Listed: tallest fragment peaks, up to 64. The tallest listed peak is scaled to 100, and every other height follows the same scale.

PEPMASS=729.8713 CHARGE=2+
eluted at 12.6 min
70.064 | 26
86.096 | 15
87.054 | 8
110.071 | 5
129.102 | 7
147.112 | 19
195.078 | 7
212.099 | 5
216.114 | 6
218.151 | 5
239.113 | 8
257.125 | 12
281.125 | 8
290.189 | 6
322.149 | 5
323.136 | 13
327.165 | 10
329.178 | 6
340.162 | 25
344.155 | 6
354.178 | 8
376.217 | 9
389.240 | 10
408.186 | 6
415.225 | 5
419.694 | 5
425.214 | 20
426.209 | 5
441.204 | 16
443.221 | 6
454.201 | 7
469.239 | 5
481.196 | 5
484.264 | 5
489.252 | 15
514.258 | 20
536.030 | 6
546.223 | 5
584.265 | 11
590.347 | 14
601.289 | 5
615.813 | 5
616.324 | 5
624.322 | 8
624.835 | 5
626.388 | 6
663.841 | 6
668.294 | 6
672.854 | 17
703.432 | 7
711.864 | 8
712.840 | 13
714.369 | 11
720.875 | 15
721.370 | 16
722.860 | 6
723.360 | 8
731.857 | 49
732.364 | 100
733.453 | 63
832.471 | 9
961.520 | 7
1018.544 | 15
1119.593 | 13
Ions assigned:
147.112 → y1
218.151 → y2
376.217 → y4
590.347 → y6
703.432 → y7
832.471 → y8
961.520 → y9
1018.544 → y10
1119.593 → y11
624.322 → y12 2+
672.854 → y13 2+
212.099 → b2
340.162 → b3
441.204 → b4
129.102 → y1-H2O
615.813 → y12-NH3 2+
663.841 → y13-H2O 2+
195.078 → b2-NH3
322.149 → b3-H2O
323.136 → b3-NH3
481.196 → b5-NH3
87.054 → a1
720.875 → precursor-H2O 2+
721.370 → precursor-NH3 2+
327.165 → int. PQT
70.064 → imm P
86.096 → imm L/I
Proposed sequence: NPQTGEEITISAAK 0.99
Chemical formula: C61H103N17O24; Precursor error: -5.6 ppm; Intensity explained: 39%; Backbone bonds with an ion: 11 of 13; Observed mass: 1457.728 Da; Order not fixed by the main ion series: T9-I10, S11-A12

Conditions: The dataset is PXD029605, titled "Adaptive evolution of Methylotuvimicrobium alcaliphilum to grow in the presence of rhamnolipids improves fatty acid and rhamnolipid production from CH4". The sample under study is from Methylotuvimicrobium alcaliphilum 20Z. Protease for the digest: trypsin. Which instrument? 6550 iFunnel Q-TOF LC/MS.